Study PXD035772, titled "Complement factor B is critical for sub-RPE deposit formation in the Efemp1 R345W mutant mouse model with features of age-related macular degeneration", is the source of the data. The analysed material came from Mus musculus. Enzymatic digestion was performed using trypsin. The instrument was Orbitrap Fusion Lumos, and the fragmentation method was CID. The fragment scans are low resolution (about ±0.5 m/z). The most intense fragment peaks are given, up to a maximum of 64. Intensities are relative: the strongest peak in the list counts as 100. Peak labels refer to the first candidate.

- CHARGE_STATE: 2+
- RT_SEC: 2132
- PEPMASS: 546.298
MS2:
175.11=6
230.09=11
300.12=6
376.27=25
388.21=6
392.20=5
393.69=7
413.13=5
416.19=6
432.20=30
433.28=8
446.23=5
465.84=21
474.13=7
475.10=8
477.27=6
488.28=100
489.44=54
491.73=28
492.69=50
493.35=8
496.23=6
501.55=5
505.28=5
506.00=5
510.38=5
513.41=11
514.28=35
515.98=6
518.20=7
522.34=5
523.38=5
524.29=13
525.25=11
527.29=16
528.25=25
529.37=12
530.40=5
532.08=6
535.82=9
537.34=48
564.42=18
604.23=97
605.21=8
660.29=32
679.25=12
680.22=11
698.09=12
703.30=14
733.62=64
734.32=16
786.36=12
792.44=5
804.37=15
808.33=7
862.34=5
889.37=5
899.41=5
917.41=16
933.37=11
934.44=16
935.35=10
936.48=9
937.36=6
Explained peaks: y1 +R = 175.11, y4 +VTL = 488.28, y6 +GD = 660.29, y7++ +D = 388.21, b2 +(tmt)-SD = 432.20, b4 +GD = 604.23, b5 +V = 703.30, b6 +T = 804.37, b7 +L = 917.41, b6-H2O = 786.36, b7-H2O = 899.41, parent-H2O++ = 537.34, b2 13C = 433.28, b4 13C = 605.21
Proposed peptide: (tmt)-SDGDVTLR
Confidence in the match: 99%
Modified residues: a TMT 6/10/11-plex tag on the N-terminus
Molecular formula: C42[13C]4H79N12[15N]O17
Matched intensity: 38%
Backbone bonds with an ion: 6 of 7
Precursor neutral mass: 1090.581 Da
Order not shown by the fragments: G3-D4